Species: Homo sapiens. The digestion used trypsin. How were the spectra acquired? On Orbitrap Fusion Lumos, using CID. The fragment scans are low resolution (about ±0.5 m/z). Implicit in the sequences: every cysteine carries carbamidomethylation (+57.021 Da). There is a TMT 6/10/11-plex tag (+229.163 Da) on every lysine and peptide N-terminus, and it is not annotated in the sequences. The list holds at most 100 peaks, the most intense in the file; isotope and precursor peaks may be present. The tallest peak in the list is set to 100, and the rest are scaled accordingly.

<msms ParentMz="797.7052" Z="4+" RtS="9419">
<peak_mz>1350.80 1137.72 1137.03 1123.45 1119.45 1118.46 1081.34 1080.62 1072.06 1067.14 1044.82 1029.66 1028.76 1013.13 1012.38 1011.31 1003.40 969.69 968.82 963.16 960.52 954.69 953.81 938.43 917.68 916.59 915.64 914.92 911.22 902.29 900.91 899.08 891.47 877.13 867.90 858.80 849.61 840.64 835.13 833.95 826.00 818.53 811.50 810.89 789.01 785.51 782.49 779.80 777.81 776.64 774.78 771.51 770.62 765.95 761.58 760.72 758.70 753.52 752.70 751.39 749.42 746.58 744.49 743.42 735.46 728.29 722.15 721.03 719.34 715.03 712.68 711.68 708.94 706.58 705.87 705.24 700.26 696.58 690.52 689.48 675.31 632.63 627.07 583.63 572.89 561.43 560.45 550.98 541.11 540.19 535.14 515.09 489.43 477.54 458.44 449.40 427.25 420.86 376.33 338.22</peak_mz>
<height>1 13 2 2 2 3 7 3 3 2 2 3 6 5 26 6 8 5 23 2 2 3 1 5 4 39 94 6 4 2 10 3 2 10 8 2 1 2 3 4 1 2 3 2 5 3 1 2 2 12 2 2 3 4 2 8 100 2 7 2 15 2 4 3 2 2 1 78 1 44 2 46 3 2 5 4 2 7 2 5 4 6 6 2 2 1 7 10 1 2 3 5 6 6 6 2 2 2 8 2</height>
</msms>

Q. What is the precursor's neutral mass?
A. 3186.792 Da [(m/z − 1.00728) × 4].

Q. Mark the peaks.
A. b16^3 758.70 | y6 915.64 | b15^3 721.03 | y6+i 916.59 | b14^2 1012.38 | b13^2 968.82 | b20^3 900.91 | b6^2 550.98 | b19^3 877.13 | b9^2 760.72 | b14-H2O^2 1003.40 | y1 376.33 | y3 560.45 | y2 489.43 | y7 1028.76 | y4 689.48 | b12^2 911.22 | b15^2 1080.62 | y14^2 899.08 | y7+i 1029.66 | y16^2 1044.82 | y4+i 690.52 | y3+i 561.43

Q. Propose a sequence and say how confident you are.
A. GKPVIFYQQTLSDSHLPEEALK (high)

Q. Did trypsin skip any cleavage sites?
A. None.

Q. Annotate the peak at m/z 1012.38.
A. m/z 1012.38: b14^2, the first 14 residues (GKPVIFYQQTLSDS), charge 2+.

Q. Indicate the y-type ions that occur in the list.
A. y1, y2, y3, y4, y6, y7, y14 and y16.